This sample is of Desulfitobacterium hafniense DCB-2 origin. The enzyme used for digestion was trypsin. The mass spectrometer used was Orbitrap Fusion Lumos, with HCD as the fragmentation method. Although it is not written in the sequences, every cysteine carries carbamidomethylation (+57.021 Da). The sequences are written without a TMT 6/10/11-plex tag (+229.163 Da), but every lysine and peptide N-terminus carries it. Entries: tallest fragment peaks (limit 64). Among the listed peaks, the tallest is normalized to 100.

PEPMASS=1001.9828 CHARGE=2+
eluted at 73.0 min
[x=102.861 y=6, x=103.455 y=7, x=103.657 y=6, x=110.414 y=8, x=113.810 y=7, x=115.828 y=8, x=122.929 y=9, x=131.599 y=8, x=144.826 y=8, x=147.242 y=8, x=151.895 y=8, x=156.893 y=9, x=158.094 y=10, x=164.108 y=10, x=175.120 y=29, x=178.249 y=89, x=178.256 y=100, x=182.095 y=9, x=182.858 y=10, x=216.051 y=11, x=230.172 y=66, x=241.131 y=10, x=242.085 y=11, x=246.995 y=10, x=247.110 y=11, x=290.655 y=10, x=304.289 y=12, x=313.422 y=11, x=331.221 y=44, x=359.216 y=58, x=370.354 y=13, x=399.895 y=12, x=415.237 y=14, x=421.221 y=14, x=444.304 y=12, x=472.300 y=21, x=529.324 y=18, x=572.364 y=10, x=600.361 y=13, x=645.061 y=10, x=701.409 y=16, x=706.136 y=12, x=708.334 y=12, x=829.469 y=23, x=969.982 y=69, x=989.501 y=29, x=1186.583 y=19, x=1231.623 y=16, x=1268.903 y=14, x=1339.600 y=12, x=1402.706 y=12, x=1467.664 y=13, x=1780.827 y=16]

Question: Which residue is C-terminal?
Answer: It is arginine (R).

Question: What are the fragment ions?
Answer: 969.982 p-CH4SO++; 230.172 whole tag; 359.216 b1; 331.221 a1; 989.501 b7; 175.120 y1; 829.469 b6; 472.300 b2; 529.324 b3; 701.409 b5; 1231.623 b9; 421.221 y3-CH4SO; 1467.664 y13-CH4SO; 600.361 b4; 708.334 y6-CH4SO; 444.304 a2; 1339.600 y11-CH4SO; 572.364 a4; 158.094 y1-NH3

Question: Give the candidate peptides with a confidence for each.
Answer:
1. ELGATQCIEGTEYM(ox)R | confident